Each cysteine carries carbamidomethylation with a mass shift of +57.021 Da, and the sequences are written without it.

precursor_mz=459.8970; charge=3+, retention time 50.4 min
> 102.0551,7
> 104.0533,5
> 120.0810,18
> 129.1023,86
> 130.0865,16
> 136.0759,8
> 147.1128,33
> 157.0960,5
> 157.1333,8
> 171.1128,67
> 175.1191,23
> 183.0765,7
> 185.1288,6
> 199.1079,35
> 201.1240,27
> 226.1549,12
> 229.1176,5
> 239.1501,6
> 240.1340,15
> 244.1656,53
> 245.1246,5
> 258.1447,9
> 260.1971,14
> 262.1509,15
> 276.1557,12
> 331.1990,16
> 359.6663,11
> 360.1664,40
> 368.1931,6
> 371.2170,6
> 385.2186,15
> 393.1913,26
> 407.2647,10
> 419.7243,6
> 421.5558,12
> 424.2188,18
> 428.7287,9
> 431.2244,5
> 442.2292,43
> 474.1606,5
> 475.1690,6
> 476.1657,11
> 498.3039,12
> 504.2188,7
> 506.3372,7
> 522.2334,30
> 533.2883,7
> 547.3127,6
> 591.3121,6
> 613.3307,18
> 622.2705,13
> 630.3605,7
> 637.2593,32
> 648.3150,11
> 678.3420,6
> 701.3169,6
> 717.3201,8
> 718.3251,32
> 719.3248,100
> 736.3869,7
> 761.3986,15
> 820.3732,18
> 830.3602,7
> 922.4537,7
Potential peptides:
1. DIRLDKDEMSR | 99%
Formula: C55H96N18O21S
Calculated monoisotopic mass: 1376.6718 Da
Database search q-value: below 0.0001
Fragment ions:
- 637.2593: y5
- 522.2334: y4
- 201.1240: a2
- 393.1913: y3
- 175.1191: y1
- 613.3307: b5
- 262.1509: y2
- 385.2186: b3
- 421.5558: y10^3
- 498.3039: b4
- 428.7287: b7^2
- 102.0551: Imm-E
- 504.2188: y4-H2O
- 371.2170: b6^2
- 368.1931: b3-NH3
- 419.7243: b7-H2O^2
- 104.0533: Imm-M
- 229.1176: b2
- 245.1246: y2-NH3

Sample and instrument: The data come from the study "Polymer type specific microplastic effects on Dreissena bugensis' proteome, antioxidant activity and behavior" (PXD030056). Sampled organism(s): Dreissena rostriformis bugensis. Recorded for this sample: material: digestive gland. The proteins underwent trypsin digestion. Acquisition was done on Q Exactive HF-X.